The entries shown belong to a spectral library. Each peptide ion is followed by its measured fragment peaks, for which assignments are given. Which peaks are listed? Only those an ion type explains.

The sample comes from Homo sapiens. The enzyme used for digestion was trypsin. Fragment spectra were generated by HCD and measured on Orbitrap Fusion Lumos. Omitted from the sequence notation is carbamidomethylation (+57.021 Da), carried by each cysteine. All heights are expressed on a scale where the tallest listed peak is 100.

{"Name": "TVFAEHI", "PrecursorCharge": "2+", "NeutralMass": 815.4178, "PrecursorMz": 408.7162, "mass": [110.071, 120.081, 173.128, 183.113, 201.123, 219.113, 249.098, 251.150, 267.109, 269.161, 338.146, 380.193, 398.203, 469.240, 485.214, 598.298, 616.308], "int": [19, 10, 100, 4, 18, 3, 6, 5, 9, 31, 4, 6, 7, 8, 12, 3, 21], "assignment": ["immonium H", "immonium F", "a2", "b2-H2O", "b2", "int(FA)", "int(EH-H2O)", "y2-H2O", "int(EH)", "y2", "int(AEH)", "y3-H2O", "y3", "y4", "int(FAEH)", "y5-H2O", "y5"]}
Chance of being right: 0.98

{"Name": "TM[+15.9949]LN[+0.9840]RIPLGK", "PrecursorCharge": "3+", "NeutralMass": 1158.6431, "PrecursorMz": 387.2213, "mass": [129.102, 130.086, 147.112, 186.123, 204.134, 317.218, 365.889, 399.745, 414.271, 456.287, 497.806, 498.304, 529.804, 798.485], "int": [87, 57, 66, 21, 61, 100, 42, 33, 38, 52, 21, 24, 22, 21], "assignment": ["y1-H2O", "y1-NH3", "y1", "y2-H2O", "y2", "y3", "precursor-CH4SO^3", "y7^2", "y4", "y8^2", "y9-CH4SO^2", "int(LN[+0.9840]RI)", "y9^2", "y7"]}
Chance of being right: 0.95